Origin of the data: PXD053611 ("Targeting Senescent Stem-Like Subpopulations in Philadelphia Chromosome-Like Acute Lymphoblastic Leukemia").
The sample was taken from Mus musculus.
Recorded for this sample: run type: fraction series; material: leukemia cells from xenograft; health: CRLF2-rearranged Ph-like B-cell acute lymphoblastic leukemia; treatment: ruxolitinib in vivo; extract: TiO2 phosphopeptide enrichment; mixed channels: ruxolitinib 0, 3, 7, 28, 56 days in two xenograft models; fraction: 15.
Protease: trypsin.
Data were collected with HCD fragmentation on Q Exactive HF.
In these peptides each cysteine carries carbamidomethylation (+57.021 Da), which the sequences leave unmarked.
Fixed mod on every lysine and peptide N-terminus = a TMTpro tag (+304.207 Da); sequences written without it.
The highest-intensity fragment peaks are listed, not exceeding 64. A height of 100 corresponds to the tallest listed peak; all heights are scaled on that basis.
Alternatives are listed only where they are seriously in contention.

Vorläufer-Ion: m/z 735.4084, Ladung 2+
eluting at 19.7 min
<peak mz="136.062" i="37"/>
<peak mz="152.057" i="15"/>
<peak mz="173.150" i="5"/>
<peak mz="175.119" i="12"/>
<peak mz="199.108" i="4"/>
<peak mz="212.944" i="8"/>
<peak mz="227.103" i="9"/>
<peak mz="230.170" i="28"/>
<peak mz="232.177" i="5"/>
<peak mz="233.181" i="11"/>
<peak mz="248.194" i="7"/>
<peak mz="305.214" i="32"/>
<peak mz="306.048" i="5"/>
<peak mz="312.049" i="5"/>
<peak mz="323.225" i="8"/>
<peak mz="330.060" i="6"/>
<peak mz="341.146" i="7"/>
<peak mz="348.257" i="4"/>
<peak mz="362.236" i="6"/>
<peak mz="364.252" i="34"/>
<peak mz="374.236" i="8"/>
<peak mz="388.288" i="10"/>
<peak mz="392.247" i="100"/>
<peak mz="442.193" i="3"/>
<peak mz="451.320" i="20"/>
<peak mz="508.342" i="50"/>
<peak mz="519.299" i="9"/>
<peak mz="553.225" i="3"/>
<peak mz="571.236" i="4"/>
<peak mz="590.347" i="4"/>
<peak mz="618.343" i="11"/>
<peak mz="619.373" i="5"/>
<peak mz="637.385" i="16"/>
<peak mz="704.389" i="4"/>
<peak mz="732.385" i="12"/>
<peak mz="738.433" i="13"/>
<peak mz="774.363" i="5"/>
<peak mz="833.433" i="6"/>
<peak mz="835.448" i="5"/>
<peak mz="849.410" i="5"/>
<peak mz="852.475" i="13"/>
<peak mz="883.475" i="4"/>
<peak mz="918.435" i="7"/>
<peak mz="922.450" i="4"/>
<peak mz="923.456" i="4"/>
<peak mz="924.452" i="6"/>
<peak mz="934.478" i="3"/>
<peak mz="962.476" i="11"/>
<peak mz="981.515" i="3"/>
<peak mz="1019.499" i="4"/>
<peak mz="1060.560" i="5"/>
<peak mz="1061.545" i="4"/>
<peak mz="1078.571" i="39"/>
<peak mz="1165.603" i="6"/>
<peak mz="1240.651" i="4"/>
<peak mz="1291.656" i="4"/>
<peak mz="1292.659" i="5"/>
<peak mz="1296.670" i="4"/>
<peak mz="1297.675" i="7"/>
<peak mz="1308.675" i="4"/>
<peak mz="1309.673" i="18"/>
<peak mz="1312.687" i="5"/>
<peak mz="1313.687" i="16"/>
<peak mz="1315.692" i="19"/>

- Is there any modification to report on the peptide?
  No modification to report.

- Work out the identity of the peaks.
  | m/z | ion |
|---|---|
| 451.32 | y1 +K |
| 508.34 | y2 +G |
| 637.39 | y3 +E |
| 738.43 | y4 +T |
| 852.48 | y5 +N |
| 981.52 | y6 +E |
| 1078.57 | y7 +P |
| 392.25 | b1 +S |
| 618.34 | b3 +PE |
| 732.39 | b4 +N |
| 833.43 | b5 +T |
| 962.48 | b6 +E |
| 1019.50 | b7 +G |
| 619.37 | y3-H2O |
| 835.45 | y5-NH3 |
| 1060.56 | y7-H2O |
| 1061.55 | y7-NH3 |
| 364.25 | a1 |
| 590.35 | a3 |
| 704.39 | a4 |
| 934.48 | a6 |
| 199.11 | internal PE-CO |
| 227.10 | internal PE |
| 341.15 | internal PEN |
| 442.19 | internal PENT |
| 571.24 | internal PENTE |
| 305.21 | tag ion |

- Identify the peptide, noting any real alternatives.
  SPENTEGK
Estimated probability: 0.99

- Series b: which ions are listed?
  b1, b3, b4, b5, b6 and b7.